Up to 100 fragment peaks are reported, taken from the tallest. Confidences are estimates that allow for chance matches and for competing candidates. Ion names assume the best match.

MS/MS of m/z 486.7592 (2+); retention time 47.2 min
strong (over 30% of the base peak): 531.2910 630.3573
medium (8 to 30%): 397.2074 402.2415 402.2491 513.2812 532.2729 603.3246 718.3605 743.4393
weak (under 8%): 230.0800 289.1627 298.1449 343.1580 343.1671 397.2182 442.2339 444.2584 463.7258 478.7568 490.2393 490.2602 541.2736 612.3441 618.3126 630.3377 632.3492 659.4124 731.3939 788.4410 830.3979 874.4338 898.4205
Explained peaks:
- y4, 531.2910
- y5, 630.3573
- y6, 743.4393
- y4-H2O, 513.2812
- y3, 402.2491
- b3, 343.1580
- b4, 442.2339
- b2, 230.0800
- y2, 289.1627
- y5-H2O, 612.3441
What it could be:
#1 DNLVELNR - 99%
PTMs: none; Molecular formula: C40H69N13O15; Monoisotopic mass: 971.5036 Da; Precursor error: +0.2 ppm; Explained intensity: 65%; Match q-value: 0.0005; Measured neutral mass: 971.504 Da; Stretches of unproven order: D1-N2, N7-R8

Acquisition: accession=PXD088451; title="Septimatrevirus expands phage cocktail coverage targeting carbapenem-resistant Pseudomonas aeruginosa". Digestion was done with trypsin. MS instrument: timsTOF HT.